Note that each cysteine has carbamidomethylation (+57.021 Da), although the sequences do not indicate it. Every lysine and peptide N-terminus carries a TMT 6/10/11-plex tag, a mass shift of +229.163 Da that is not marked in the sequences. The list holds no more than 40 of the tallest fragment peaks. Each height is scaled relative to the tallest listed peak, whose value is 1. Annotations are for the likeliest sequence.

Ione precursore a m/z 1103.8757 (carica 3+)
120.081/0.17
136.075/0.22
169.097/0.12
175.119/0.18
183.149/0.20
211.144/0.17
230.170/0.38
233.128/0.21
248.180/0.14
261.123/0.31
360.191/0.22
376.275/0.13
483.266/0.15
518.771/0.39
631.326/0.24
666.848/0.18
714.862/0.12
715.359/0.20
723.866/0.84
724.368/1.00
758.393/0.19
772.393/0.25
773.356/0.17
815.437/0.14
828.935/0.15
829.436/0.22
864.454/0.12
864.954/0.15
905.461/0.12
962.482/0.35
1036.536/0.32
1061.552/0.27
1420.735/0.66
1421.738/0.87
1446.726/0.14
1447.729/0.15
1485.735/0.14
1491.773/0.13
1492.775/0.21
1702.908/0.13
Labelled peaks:
175.119: y(1) +R
483.266: y(4)-CH4SO
758.393: y(7)-CH4SO
905.461: y(8)-CH4SO
962.482: y(9)-CH4SO
1061.552: y(10)-CH4SO
1420.735: y(13)-CH4SO
1491.773: y(14)-CH4SO
1036.536: b(7)-H3PO4
518.771: b(7)-H3PO4^2
631.326: b(10)-H3PO4^2
666.848: b(11)-H3PO4^2
1446.726: b(12)-H3PO4
723.866: b(12)-H3PO4^2
772.393: b(13)-H3PO4^2
828.935: b(14)-H3PO4^2
864.454: b(15)-H3PO4^2
1485.735: b(26)-H2O^2
360.191: internal PYV
120.081: imm(F)
136.075: imm(Y)
230.170: intact tag
724.368: b(12)-H3PO4^2 isotope
829.436: b(14)-H3PO4^2 isotope
864.954: b(15)-H3PO4^2 isotope
1421.738: y(13)-CH4SO isotope
1447.729: b(12)-H3PO4 isotope
1492.775: y(14)-CH4SO isotope
Proposed sequence: THRVS[Phospho]EDGPAANPLAPYVVGFGFAPQM[Oxidation]R (likely, 65%) / T[Phospho]HRVSEDGPAANPLAPYVVGFGFAPQM[Oxidation]R (unlikely, 25%)
Localization is not certain.
Organism: Chlamydomonas reinhardtii
Measured neutral mass: 3308.605 Da

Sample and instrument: The sample material stems from Chlamydomonas reinhardtii. The study asks how the kinase CDKL5 (LF5) is activated by LF2 and how its loss changes cilia in Chlamydomonas. Purified flagella from wild type and lf5 mutant cells, along with CDKL5 mutant and rescued strains, were compared by TMT-labelled proteomics and phosphoproteomics. Each run holds a TMT mix of several strains. Sample conditions: method: TMT 6-plex, Q Exactive Plus. Protease: trypsin. Fragment ions were generated by HCD.